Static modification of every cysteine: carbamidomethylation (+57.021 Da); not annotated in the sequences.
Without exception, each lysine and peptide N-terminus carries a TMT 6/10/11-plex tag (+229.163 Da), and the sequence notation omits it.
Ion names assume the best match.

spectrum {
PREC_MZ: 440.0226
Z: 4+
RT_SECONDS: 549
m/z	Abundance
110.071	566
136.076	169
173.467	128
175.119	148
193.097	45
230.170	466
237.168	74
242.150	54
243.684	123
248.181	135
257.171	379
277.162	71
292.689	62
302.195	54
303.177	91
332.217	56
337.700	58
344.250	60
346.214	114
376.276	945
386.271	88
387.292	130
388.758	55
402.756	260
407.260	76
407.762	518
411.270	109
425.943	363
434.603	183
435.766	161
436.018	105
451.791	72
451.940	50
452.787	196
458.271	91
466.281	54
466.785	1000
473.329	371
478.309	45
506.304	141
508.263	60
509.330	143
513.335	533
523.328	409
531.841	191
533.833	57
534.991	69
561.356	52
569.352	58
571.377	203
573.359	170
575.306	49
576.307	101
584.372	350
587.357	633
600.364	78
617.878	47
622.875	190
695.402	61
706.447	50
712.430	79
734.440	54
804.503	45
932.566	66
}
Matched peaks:
ion	m/z
y1	376.276
y2	513.335
y2^2+	257.171
y3	584.372
y3^2+	292.689
y4	712.430
y7^2+	533.833
y8^2+	569.352
y9^2+	617.878
b1	386.271
b2	523.328
b4^2+	346.214
b5	804.503
b5^2+	402.756
b6	932.566
b6^2+	466.785
b8^2+	587.357
b9^2+	622.875
y4-NH3	695.402
b2-NH3	506.304
b4-NH3^2+	337.700
b6-NH3^2+	458.271
precursor-NH3^4+	435.766
LQ internal	242.150
Imm-H	110.071
tag ion	230.170
precursor-NH3^4+ isotope	436.018
Proposed peptides: {"RHPALQLQAHK": "confident"}
Chemical formula: C73[13C]8H135N23[15N]2O18
Calculated monoisotopic mass: 1756.0626 Da
Matched intensity: 60%
Bonds covered: 10 of 10
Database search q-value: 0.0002
Protein's organism: Chaetomium thermophilum
Precursor neutral mass: 1756.061 Da

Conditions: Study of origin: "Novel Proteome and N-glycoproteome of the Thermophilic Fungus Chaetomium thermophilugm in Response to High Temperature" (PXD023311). The sample derives from Thermochaetoides thermophila. The sample: strain: CGMCC 3.17990; material: mycelium; medium: CCM medium; time: 3 days growth; temperature: 30, 50 and 55 °C mixed in one TMT set; fraction: 15. The proteins had been digested by trypsin. Tandem mass spectra were obtained on Q Exactive Plus by means of HCD fragmentation.